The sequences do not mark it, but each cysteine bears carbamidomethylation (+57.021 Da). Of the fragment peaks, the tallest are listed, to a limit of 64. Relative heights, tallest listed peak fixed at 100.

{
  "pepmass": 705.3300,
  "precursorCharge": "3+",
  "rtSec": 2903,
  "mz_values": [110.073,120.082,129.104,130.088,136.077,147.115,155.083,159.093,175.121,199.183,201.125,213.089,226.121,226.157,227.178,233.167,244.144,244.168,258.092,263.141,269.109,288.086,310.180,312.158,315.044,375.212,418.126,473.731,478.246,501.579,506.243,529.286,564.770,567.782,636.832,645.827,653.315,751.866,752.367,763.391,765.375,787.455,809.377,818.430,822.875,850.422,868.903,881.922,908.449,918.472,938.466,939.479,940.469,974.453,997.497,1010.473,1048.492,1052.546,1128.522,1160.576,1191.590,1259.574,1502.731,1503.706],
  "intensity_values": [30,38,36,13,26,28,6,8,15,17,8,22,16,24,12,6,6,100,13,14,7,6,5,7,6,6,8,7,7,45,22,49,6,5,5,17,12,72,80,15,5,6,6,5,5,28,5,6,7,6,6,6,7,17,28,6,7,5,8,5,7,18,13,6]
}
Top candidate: [+42.0106]-PRCGVPDVGHFSSFPGMPK (prob. 90%)
Modified residues: acetylation on the N-terminus
Elemental formula: C94H140N26O26S2
Intensity explained: 63%
Protein: Stromelysin-2 (MMP10, P09238)
Location: 89-107
Peak labels: 244.17 [y(2)]; 752.37 [y(14) 2+ isotope]; 751.87 [y(14) 2+]; 529.29 [y(5)]; 120.08 [imm. F]; 129.10 [y(1)-H2O]; 110.07 [imm. H]; 850.42 [y(8)]; 147.12 [y(1)]; 997.50 [y(9)]; 226.16 [y(2)-H2O]; 506.24 [internal-PDVGH]; 213.09 [internal-PD]; 645.83 [y(12) 2+]; 763.39 [y(7)]; 1502.73 [y(14)]; 130.09 [y(1)-NH3]; 653.32 [internal-PDVGHF]; 312.16 [internal-VPD]; 1191.59 [y(11)]; 375.21 [y(3)]; 155.08 [internal-PG]; 567.78 [y(10) 2+]

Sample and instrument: The biological material was derived from Homo sapiens. For digestion, trypsin was used. Peptides were fragmented with HCD.